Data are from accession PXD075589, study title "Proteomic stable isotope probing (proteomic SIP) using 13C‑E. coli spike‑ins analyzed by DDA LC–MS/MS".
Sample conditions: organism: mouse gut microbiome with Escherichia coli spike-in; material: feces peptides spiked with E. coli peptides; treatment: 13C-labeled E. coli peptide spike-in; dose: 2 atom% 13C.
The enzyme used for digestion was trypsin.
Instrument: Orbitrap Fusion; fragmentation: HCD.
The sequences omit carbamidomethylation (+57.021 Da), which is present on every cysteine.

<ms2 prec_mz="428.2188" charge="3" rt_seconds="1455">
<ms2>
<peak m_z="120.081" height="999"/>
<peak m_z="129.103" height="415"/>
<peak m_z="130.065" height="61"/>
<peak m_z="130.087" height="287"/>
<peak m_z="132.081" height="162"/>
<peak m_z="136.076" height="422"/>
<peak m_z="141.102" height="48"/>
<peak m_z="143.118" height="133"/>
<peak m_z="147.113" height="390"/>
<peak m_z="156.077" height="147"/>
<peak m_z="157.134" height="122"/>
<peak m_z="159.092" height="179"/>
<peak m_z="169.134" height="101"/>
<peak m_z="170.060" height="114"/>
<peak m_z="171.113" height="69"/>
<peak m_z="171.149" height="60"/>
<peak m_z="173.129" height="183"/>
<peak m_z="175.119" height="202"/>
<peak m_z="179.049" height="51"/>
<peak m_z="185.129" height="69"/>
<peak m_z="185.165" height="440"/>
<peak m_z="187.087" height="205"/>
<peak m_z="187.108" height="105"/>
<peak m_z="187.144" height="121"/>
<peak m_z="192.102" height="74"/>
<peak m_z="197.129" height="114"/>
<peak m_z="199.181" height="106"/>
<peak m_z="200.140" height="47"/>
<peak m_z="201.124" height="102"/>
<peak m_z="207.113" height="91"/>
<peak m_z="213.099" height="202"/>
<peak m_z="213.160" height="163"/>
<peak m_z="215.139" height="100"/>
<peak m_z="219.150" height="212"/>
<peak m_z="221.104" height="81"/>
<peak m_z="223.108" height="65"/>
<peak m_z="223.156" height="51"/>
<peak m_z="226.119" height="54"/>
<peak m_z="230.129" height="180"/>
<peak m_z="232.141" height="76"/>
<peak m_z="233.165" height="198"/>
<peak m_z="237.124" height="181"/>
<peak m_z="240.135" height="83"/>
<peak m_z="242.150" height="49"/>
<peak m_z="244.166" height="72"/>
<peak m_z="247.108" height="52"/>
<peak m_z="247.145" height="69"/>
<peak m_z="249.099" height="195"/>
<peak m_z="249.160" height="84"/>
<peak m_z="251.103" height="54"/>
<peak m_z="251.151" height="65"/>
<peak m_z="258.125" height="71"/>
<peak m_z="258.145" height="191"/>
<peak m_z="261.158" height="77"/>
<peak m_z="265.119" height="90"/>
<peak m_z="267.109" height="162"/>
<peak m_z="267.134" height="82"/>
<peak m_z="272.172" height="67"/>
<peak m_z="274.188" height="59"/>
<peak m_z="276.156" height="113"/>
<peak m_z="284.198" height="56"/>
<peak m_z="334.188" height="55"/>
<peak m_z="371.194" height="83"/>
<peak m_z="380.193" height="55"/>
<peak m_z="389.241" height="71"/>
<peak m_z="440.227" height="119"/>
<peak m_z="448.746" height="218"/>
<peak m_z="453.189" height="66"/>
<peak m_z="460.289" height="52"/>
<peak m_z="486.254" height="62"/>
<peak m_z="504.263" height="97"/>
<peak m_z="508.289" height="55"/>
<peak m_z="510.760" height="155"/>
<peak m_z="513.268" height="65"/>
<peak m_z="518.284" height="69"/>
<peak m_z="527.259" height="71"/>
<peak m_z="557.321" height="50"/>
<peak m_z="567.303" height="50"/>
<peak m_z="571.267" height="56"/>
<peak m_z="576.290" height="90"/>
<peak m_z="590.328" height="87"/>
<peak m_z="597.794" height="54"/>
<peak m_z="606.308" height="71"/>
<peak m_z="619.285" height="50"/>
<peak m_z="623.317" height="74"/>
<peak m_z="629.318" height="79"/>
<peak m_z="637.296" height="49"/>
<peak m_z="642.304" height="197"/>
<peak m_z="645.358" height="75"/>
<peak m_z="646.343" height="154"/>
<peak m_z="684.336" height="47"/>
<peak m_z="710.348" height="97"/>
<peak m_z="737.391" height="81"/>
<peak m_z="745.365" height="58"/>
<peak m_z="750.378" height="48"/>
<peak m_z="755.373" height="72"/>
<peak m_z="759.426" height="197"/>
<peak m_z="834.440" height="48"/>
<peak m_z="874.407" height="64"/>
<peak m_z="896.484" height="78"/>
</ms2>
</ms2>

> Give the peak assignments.
129.103: y1-H2O, 130.087: y1-NH3, 147.113: y1, 159.092: imm(W), 230.129: a2, 258.125: b2, 258.145: y2-H2O, 276.156: y2, 371.194: internal-IQE, 380.193: internal-EHI, 389.241: y3, 448.746: y7 2+, 453.189: internal-WEH, 504.263: y8-H2O 2+, 513.268: y8 2+, 518.284: y4, 597.794: y9-NH3 2+, 606.308: y9 2+, 629.318: y5-NH3, 646.343: y5, 759.426: y6, 896.484: y7

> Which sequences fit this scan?
AWEHIQEIEK (firm)

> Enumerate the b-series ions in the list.
b2.

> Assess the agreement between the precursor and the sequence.
The expected m/z is 428.2191, making the error -0.6 ppm.

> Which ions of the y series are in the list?
y1, y2, y3, y4, y5, y6, y7, y8 and y9.

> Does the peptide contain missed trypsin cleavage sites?
No site was missed.